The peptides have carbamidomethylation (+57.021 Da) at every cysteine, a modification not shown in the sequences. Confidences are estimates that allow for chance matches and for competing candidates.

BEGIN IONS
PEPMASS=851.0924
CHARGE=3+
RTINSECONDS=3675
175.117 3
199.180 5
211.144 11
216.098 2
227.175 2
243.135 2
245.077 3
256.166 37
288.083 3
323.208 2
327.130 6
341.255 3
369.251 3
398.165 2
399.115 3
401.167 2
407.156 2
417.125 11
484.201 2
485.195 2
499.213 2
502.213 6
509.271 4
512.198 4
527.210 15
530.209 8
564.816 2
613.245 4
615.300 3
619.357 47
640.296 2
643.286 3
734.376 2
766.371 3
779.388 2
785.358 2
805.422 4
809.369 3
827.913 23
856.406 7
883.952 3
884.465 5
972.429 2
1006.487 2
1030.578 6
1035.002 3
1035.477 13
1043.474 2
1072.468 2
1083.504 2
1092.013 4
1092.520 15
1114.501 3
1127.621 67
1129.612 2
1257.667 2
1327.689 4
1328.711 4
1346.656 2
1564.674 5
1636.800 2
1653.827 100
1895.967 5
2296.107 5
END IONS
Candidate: unidentified
Measured neutral mass: 2550.255 Da

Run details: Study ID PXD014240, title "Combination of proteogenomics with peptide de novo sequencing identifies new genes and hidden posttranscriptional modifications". Species sampled: Sordaria macrospora. Recorded for this sample: strain: R19027 (wild type); genotype: wild type; genome: PRJNA391581; material: mycelium; time: 7 days; medium: BMM liquid medium; method: trypsin digestion, pH 8. Digestion of the proteins employed trypsin.